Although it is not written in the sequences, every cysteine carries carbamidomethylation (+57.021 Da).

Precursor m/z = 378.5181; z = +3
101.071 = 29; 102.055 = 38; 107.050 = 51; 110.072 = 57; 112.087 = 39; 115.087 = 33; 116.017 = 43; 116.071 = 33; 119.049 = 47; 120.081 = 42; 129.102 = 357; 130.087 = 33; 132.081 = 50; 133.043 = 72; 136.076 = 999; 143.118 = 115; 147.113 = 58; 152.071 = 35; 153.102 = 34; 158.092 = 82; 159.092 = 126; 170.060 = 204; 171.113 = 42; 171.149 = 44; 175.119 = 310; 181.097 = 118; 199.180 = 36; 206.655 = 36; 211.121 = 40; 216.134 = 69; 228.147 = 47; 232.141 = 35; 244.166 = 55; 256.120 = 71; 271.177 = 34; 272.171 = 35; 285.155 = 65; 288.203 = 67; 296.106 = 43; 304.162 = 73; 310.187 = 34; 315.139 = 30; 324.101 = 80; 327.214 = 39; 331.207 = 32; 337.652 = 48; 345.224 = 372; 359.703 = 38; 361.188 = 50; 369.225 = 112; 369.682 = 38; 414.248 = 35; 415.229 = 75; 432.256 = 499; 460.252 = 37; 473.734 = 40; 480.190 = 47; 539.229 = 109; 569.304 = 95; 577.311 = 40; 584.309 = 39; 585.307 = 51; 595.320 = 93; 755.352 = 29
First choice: SKYCYSGLR
Confidence in the match: moderate
Alternatives: SKYCYSGIR [very low]
Matched peaks (first sequence):
R-NH3 immonium 112.09
C(cam) immonium 133.04
Y immonium 136.08
int. GL-CO 143.12
y1-NH3 158.09
int. GL 171.11
y1 175.12
b3-H2O++ 181.10
b2 216.13
y2-NH3 271.18
y2 288.20
int. YC-CO 296.11
int. YC 324.10
y3-H2O 327.21
y3 345.22
b3-H2O 361.19
y4-H2O 414.25
y4-NH3 415.23
y4 432.26
b4 539.23
y5-H2O 577.31
y5 595.32
y6 755.35

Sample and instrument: Organism(s): Homo sapiens. Conditions of this sample: strain: HEK293T; medium: DMEM with 10% fetal calf serum and 2 mM glutamine; method: Q Exactive, HCD, label-free. The protease used was trypsin. Dissociation method: HCD.